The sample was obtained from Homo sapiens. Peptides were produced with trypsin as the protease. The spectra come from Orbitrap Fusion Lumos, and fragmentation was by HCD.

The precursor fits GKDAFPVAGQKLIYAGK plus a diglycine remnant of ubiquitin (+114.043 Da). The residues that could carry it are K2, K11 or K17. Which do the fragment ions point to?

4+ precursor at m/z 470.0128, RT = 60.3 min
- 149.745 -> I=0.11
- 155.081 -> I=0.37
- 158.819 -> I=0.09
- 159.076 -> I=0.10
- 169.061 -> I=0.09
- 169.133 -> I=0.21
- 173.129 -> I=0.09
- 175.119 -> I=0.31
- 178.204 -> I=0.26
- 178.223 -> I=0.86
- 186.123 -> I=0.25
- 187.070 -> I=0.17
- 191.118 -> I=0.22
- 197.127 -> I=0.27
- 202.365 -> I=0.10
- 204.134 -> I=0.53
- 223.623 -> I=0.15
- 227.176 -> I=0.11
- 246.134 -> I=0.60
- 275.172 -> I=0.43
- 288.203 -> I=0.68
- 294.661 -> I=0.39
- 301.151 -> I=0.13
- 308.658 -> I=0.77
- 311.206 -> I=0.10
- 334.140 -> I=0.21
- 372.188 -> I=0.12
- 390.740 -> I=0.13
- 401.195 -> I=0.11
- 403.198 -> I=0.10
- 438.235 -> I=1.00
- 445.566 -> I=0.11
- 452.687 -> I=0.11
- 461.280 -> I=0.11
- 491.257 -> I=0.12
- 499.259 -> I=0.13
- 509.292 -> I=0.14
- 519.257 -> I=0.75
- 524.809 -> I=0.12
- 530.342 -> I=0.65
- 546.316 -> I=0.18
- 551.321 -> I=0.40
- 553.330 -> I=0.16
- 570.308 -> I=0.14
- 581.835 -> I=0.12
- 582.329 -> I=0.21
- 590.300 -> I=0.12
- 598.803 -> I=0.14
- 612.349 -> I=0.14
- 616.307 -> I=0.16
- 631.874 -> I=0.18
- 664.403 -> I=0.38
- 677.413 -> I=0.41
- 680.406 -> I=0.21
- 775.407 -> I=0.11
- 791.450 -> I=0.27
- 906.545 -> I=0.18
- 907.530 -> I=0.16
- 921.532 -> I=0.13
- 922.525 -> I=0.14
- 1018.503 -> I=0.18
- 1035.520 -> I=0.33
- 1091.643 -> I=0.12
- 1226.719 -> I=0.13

Supporting ion data: y2 at 204.134, y3 at 275.172 and y4 at 438.235. Fit: K11, not K17. What is seen for b2 at 186.123, b6++ at 308.658 and b5 at 519.257 fits K11 and does not fit K2. The modified site is K11, giving GKDAFPVAGQK[+114.0429]LIYAGK.

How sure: 99%
Explained peaks: b2 at 186.123, y2 at 204.134, y3 at 275.172, b3 at 301.151, b6++ at 308.658, internal-DAF at 334.140, b4 at 372.188, y4 at 438.235, internal-AGQK[+114.0429] at 499.259, y8-NH3++ at 509.292, b5 at 519.257, y9++ at 546.316, y5 at 551.321, y10++ at 581.835, b11-NH3++ at 598.803, b6 at 616.307, y6 at 664.403, y7 at 906.545